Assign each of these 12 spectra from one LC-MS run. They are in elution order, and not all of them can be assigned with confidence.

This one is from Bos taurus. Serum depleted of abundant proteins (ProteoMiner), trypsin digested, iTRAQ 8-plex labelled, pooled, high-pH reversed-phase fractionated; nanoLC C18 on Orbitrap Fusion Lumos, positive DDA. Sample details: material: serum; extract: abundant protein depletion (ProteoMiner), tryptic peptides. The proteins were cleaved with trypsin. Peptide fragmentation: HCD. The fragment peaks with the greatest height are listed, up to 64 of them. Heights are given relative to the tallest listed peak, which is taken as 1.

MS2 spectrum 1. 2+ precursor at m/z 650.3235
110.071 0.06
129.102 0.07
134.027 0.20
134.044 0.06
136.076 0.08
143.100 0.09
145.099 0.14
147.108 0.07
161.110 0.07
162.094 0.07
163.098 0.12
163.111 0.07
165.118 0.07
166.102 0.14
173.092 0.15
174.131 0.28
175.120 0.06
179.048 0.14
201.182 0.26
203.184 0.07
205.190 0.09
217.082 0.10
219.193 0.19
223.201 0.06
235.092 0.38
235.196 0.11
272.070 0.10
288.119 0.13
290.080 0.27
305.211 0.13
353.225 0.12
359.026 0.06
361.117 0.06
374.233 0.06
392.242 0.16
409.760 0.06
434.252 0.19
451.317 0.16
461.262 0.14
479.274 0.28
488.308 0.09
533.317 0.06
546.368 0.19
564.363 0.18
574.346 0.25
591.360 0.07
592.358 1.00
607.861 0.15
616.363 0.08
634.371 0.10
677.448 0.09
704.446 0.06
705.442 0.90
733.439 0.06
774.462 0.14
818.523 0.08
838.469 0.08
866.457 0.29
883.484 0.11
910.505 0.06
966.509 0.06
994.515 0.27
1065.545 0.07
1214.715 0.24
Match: [+304.2054]-SSLIC[+58.0055]QATD
Conf.: fairly confident, 90%
Alternative assignments: none in contention
Assigned peaks: 134.044 is y(1), 235.092 is y(2), 392.242 is b(1), 479.274 is b(2), 592.358 is b(3), 705.442 is b(4), 866.457 is b(5), 994.515 is b(6), 1065.545 is b(7), 217.082 is y(2)-H2O, 288.119 is y(3)-H2O, 461.262 is b(2)-H2O, 574.346 is b(3)-H2O, 564.363 is a(3), 677.448 is a(4), 173.092 is internal AT, 290.080 is internal C[+58.0055]Q, 361.117 is internal C[+58.0055]QA, 305.211 is cleaved tag

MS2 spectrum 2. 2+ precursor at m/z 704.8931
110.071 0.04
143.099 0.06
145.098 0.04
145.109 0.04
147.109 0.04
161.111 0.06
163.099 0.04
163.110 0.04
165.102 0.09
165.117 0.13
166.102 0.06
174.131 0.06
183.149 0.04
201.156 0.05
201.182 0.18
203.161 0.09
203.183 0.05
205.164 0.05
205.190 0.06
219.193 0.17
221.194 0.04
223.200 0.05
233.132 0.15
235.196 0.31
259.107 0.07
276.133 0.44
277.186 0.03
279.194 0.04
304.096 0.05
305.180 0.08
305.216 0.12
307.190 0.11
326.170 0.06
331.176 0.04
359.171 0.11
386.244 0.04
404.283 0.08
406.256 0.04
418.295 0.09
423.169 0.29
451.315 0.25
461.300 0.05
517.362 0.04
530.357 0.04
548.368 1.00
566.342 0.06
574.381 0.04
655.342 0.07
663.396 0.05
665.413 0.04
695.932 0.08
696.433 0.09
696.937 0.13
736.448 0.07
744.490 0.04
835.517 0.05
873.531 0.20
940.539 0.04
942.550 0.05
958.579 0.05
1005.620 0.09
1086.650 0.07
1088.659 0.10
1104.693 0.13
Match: FQM(+15.99)IPLDPK(+304.21)
Conf.: confident, 99%
Alternative assignments: none in contention
Assigned peaks: 451.315 is y(1), 548.368 is y(2), 663.396 is y(3), 873.531 is y(5), 276.133 is b(2), 423.169 is b(3), 530.357 is y(2)-H2O, 259.107 is b(2)-NH3, 359.171 is b(3)-CH4SO, 326.170 is internal PLD

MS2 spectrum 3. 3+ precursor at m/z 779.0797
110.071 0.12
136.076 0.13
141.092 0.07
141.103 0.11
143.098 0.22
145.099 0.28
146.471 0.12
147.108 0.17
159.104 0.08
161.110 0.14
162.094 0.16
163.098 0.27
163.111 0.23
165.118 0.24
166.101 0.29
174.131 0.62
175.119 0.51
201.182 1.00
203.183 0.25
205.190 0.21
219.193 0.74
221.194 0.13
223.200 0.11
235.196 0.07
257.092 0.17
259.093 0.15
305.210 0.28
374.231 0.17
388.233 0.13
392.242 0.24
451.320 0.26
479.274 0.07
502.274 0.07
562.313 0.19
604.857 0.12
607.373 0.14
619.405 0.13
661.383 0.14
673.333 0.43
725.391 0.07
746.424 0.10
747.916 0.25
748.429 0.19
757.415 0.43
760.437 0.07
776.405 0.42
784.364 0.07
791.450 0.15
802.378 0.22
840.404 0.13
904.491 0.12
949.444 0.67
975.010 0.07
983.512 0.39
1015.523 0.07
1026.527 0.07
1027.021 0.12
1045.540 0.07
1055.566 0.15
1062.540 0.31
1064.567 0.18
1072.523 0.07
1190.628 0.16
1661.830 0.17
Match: (+304.21)-SSM(+15.99)VDK(+304.21)IFEGNNNVR picked at isotope +1
Conf.: confident, 99%
Alternative assignments: none in contention
Assigned peaks: 175.119 is y(1), 388.233 is y(3), 502.274 is y(4), 673.333 is y(6), 802.378 is y(7), 949.444 is y(8), 1062.540 is y(9), 747.916 is y(10)++, 392.242 is b(1), 479.274 is b(2), 725.391 is b(4), 840.404 is b(5), 784.364 is y(7)-H2O, 562.313 is b(3)-CH4SO, 661.383 is b(4)-CH4SO, 776.405 is b(5)-CH4SO, 757.415 is parent-CH4SO+++, 305.210 is cleaved tag

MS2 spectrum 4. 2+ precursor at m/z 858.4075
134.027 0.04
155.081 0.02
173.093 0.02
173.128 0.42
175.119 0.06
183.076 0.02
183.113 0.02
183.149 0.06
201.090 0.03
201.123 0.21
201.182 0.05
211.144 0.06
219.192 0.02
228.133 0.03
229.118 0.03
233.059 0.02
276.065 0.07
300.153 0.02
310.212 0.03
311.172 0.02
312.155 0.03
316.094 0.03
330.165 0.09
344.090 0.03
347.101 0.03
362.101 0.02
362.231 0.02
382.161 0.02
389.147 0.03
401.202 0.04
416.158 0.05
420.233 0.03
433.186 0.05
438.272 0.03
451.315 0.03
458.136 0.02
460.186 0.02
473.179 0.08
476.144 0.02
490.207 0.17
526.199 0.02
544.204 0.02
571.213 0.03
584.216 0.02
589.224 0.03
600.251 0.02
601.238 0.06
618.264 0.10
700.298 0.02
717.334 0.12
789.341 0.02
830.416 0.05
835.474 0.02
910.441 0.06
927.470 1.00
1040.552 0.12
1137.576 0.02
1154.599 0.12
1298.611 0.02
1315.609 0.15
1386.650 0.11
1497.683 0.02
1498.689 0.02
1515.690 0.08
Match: TVEAC[+58.0055]NLPIVQGPC[+58.0055]R
Conf.: fairly confident, 90%
Alternative assignments: none in contention
Assigned peaks: 175.119 is y(1), 433.186 is y(3), 490.207 is y(4), 618.264 is y(5), 717.334 is y(6), 830.416 is y(7), 927.470 is y(8), 1040.552 is y(9), 1154.599 is y(10), 1315.609 is y(11), 1386.650 is y(12), 1515.690 is y(13), 201.123 is b(2), 330.165 is b(3), 401.202 is b(4), 789.341 is b(7), 416.158 is y(3)-NH3, 473.179 is y(4)-NH3, 601.238 is y(5)-NH3, 910.441 is y(8)-NH3, 1137.576 is y(10)-NH3, 1497.683 is y(13)-H2O, 183.113 is b(2)-H2O, 312.155 is b(3)-H2O, 544.204 is b(5)-H2O, 173.128 is a(2), 155.081 is internal GP, 183.149 is internal LP-CO, 211.144 is internal LP, 228.133 is internal NL, 229.118 is internal VE, 233.059 is internal AC[+58.0055], 276.065 is internal C[+58.0055]N, 300.153 is internal VEA, 310.212 is internal PIV, 316.094 is internal GPC[+58.0055], 344.090 is internal EAC[+58.0055]-H2O, 347.101 is internal AC[+58.0055]N, 362.101 is internal EAC[+58.0055], 389.147 is internal C[+58.0055]NL, 438.272 is internal NLPI, 460.186 is internal AC[+58.0055]NL, 476.144 is internal EAC[+58.0055]N, 1498.689 is y(13)-H2O iso1

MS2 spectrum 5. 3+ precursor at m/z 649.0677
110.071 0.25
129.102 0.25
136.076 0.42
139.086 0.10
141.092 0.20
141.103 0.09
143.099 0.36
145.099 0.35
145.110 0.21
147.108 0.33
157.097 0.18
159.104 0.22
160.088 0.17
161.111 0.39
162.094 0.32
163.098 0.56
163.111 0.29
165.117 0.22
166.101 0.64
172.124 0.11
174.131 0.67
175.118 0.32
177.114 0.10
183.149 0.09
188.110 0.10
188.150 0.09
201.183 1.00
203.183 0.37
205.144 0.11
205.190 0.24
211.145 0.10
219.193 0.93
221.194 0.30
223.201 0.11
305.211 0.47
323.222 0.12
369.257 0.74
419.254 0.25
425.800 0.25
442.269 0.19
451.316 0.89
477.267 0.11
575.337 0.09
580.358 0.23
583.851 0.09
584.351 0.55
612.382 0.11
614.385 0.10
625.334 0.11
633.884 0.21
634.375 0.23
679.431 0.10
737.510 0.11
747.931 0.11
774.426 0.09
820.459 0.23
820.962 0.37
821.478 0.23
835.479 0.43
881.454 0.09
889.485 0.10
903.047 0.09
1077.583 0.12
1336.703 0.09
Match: (+304.21)-K(+304.21)IW(+15.99)DVVEK(+304.21)
Conf.: leaning, 75%
Alternative assignments: none in contention
Assigned peaks: 451.316 is y(1), 580.358 is y(2), 679.431 is y(3), 737.510 is b(1), 369.257 is b(1)++, 425.800 is b(2)++, 584.351 is b(4)++, 633.884 is b(5)++, 1077.583 is y(6)-H2O, 305.211 is cleaved tag

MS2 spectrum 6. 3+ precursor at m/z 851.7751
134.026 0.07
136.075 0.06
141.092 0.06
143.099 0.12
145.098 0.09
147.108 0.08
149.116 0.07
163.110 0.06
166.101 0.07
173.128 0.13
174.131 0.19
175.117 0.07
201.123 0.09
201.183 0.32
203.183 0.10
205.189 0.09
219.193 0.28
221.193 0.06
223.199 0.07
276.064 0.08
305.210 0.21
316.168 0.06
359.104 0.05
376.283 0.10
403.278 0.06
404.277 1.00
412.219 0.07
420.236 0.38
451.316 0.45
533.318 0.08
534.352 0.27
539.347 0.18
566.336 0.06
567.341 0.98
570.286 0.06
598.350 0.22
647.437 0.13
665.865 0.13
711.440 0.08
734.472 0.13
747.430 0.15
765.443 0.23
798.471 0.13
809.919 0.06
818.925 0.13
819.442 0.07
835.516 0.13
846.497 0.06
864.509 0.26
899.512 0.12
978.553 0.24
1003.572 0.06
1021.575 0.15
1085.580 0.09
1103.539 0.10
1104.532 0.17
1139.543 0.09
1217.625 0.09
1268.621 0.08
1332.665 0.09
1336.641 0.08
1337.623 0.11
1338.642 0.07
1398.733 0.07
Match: [+304.2054]-VYPTVNC[+58.0055]QSLGQ[+0.9840]TSLM[+15.9949]K[+304.2054] picked at isotope +1
Conf.: leaning, 75%
Alternative assignments: [+304.2054]-VYPTVNC[+58.0055]Q[+0.9840]SLGQTSLM[+15.9949]K[+304.2054] picked at isotope +1 (doubtful, 10%)
Assigned peaks for the leading candidate: 451.316 is y(1), 598.350 is y(2), 711.440 is y(3), 798.471 is y(4), 899.512 is y(5), 1085.580 is y(7), 404.277 is b(1), 567.341 is b(2), 765.443 is b(4), 864.509 is b(5), 978.553 is b(6), 534.352 is y(2)-CH4SO, 647.437 is y(3)-CH4SO, 734.472 is y(4)-CH4SO, 835.516 is y(5)-CH4SO, 1021.575 is y(7)-CH4SO, 747.430 is b(4)-H2O, 846.497 is b(5)-H2O, 1336.641 is b(9)-H2O, 1337.623 is b(9)-NH3, 376.283 is a(1), 539.347 is a(2), 173.128 is internal TV-CO, 201.123 is internal TV, 276.064 is internal NC[+58.0055], 412.219 is internal PTVN, 136.075 is imm. Y, 305.210 is cleaved tag

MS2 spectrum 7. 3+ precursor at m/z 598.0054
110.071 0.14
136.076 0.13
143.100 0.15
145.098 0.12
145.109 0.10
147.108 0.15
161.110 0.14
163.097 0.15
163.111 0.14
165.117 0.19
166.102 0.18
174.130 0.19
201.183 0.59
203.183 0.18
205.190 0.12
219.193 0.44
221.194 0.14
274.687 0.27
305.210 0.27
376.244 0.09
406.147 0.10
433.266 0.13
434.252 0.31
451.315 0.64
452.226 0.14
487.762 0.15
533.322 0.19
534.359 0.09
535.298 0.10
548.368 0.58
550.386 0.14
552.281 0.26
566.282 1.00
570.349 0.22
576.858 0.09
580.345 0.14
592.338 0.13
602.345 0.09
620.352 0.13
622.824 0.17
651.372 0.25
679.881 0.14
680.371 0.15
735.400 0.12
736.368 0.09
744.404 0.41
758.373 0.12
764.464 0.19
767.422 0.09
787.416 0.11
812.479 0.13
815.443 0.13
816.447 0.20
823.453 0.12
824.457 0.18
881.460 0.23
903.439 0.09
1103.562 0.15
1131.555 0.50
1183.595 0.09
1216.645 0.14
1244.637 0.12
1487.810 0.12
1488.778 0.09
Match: (+304.21)-EVSFNVEIPK(+304.21), carrying a sodium ion in place of a proton (+21.982 Da) at an undetermined site
Conf.: fairly confident, 90%
Alternative assignments: none in contention
Assigned peaks: 451.315 is y(1), 548.368 is y(2), 274.687 is y(2)++, 812.479 is y(4), 679.881 is y(9)++, 434.252 is b(1), 533.322 is b(2), 620.352 is b(3), 767.422 is b(4), 881.460 is b(5), 1131.555 is b(7), 1244.637 is b(8), 602.345 is b(3)-H2O, 1103.562 is a(7), 1216.645 is a(8), 305.210 is cleaved tag

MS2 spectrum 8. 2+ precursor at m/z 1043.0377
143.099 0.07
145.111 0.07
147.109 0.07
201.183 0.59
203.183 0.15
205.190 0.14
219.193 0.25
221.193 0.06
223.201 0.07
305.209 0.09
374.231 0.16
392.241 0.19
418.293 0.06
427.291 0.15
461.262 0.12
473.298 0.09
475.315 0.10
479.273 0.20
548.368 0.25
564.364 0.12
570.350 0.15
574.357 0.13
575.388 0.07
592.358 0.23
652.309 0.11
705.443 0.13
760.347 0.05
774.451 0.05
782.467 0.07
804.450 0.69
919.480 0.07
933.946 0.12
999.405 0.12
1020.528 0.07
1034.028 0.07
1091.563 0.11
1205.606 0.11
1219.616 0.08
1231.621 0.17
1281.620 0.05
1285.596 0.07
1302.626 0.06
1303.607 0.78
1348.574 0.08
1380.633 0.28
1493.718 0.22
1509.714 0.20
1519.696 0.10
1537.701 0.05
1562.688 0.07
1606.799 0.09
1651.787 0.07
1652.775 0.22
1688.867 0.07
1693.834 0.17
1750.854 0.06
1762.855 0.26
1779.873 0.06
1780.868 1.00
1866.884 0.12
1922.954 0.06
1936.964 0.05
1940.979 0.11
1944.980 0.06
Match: (+304.21)-SSLIC(+58.01)QATDFSPK(+304.21) with a sodium ion in place of a proton (+21.982 Da); the site is not settled
Conf.: tentative, 40%
Alternative assignments: none in contention
Assigned peaks: 548.368 is y(2), 782.467 is y(4), 919.480 is y(5), 1020.528 is y(6), 1091.563 is y(7), 1219.616 is y(8), 1380.633 is y(9), 1493.718 is y(10), 1606.799 is y(11), 1693.834 is y(12), 392.241 is b(1), 479.273 is b(2), 592.358 is b(3), 705.443 is b(4), 1303.607 is b(9), 1537.701 is b(11), 461.262 is b(2)-H2O, 1285.596 is b(9)-H2O, 1519.696 is b(11)-H2O, 564.364 is a(3), 1509.714 is a(11), 1034.028 is parent-H2O++, 305.209 is cleaved tag

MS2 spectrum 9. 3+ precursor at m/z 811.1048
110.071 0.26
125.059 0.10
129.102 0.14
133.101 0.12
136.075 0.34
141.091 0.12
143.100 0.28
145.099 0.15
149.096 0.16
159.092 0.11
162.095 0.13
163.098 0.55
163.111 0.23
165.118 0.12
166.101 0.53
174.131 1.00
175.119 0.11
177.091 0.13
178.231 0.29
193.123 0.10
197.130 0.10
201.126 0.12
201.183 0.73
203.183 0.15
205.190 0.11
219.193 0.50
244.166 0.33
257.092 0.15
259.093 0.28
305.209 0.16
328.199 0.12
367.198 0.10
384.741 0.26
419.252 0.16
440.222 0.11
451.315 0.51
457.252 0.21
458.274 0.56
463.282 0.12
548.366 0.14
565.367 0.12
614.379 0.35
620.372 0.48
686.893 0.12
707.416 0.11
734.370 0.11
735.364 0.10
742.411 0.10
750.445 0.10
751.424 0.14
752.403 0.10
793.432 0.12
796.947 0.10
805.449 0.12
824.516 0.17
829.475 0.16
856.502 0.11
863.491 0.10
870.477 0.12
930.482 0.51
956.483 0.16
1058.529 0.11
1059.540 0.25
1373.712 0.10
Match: (+304.21)-RGHLFLQTDQPVYNPGQR picked at isotope +1
Conf.: leaning, 80%
Alternative assignments: none in contention
Assigned peaks: 175.119 is y(1), 457.252 is y(4), 734.370 is y(6), 930.482 is y(8), 1058.529 is y(9), 328.199 is b(3)++, 384.741 is b(4)++, 458.274 is b(5)++, 686.893 is b(9)++, 440.222 is y(4)-NH3, 620.372 is b(8)-H2O++, 742.411 is b(10)-NH3++, 110.071 is imm. H, 136.075 is imm. Y, 1059.540 is y(9) iso1

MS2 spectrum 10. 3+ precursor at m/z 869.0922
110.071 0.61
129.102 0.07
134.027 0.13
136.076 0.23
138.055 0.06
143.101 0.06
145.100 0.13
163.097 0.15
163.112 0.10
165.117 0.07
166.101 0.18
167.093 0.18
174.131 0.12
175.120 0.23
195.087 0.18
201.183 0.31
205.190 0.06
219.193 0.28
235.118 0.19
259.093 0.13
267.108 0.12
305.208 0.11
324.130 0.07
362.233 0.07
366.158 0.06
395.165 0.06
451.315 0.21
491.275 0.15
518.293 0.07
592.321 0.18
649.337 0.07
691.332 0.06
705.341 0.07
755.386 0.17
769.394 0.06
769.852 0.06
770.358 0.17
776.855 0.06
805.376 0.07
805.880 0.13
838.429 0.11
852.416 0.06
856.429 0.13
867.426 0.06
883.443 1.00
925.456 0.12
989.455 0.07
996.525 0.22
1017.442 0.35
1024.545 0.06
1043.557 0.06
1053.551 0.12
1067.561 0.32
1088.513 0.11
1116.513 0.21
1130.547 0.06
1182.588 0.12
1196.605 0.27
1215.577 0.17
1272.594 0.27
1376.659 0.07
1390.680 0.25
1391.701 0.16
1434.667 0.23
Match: [+304.2054]-GETYTC[+58.0055]VVGHEALPHMVTE[+14.0157]R
Conf.: tentative, 40%
Alternative assignments: none in contention
Assigned peaks: 175.120 is y(1), 518.293 is y(4), 649.337 is y(5), 883.443 is y(7), 996.525 is y(8), 1067.561 is y(9), 1196.605 is y(10), 1390.680 is y(12), 362.233 is b(1), 491.275 is b(2), 592.321 is b(3), 755.386 is b(4), 856.429 is b(5), 1017.442 is b(6), 1116.513 is b(7), 1215.577 is b(8), 1272.594 is b(9), 705.341 is b(10)++, 769.852 is b(11)++, 805.376 is b(12)++, 838.429 is b(5)-H2O, 989.455 is a(6), 1088.513 is a(7), 167.093 is internal GH-CO, 195.087 is internal GH, 235.118 is internal PH, 267.108 is internal HE, 324.130 is internal GHE, 366.158 is internal PHM, 395.165 is internal GHEA, 110.071 is imm. H, 136.076 is imm. Y

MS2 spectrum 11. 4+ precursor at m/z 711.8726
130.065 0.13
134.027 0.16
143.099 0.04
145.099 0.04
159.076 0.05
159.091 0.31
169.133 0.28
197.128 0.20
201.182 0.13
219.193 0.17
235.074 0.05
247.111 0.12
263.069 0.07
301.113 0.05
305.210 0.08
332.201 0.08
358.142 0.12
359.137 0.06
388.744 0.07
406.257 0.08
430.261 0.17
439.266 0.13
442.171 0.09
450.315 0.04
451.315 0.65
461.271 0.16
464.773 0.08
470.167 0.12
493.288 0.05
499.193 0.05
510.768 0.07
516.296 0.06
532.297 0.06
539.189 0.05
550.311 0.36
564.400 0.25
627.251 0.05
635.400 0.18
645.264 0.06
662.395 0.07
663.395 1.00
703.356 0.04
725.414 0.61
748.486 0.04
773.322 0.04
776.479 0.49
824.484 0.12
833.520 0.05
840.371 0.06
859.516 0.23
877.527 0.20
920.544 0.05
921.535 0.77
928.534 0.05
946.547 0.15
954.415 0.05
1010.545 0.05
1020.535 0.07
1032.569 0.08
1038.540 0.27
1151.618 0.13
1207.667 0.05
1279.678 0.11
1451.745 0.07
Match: [+304.2054]-TSGLITC[+58.0055]LQN[+0.9840]GWSAQPVC[+58.0055]IK[+304.2054]
Conf.: fairly confident, 85%
Alternative assignments: none in contention
Assigned peaks: 451.315 is y(1), 564.400 is y(2), 725.414 is y(3), 824.484 is y(4), 921.535 is y(5), 461.271 is y(5)++, 1207.667 is y(8), 406.257 is b(1), 493.288 is b(2), 550.311 is b(3), 663.395 is b(4), 776.479 is b(5), 877.527 is b(6), 1038.540 is b(7), 1151.618 is b(8), 1279.678 is b(9), 1451.745 is b(11), 1032.569 is y(6)-NH3, 532.297 is b(3)-H2O, 859.516 is b(6)-H2O, 1020.535 is b(7)-H2O, 635.400 is a(4), 748.486 is a(5), 1010.545 is a(7), 159.076 is internal SA, 169.133 is internal PV-CO, 197.128 is internal PV, 235.074 is internal TC[+58.0055]-CO, 263.069 is internal TC[+58.0055], 301.113 is internal QN[+0.9840]G, 358.142 is internal PVC[+58.0055], 159.091 is imm. W, 305.210 is cleaved tag

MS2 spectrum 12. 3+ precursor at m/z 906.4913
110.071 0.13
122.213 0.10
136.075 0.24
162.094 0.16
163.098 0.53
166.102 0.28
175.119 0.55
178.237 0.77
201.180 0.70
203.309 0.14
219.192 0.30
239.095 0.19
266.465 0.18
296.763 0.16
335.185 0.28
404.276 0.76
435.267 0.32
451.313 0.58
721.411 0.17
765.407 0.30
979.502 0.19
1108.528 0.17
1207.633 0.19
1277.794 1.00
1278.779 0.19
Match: [+304.2054]-VTMEVDAEC[+58.0055]VPVVK[+304.2054]DFIR picked at isotope +1
Conf.: fairly confident, 85%
Alternative assignments: none in contention
Assigned peaks: 175.119 is y(1), 435.267 is y(3), 1277.794 is y(8), 404.276 is b(1), 765.407 is b(4), 979.502 is b(6)